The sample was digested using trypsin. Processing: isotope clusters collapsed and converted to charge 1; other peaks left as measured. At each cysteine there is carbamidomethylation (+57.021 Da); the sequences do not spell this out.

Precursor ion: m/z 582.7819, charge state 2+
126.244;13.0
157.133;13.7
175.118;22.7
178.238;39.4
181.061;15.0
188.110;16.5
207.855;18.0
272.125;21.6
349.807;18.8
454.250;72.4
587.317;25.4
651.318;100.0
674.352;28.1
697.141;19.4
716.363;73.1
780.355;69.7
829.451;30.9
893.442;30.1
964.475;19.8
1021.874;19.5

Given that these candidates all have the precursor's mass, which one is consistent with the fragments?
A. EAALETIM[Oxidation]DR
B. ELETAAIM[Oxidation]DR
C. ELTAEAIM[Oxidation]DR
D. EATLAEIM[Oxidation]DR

Option A.

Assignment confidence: 99%
Labelled peaks: y1 (175.118); b3 (272.125); y5-CH4SO (587.317); y5 (651.318); y6-CH4SO (716.363); y6 (780.355); y7 (893.442); y8 (964.475)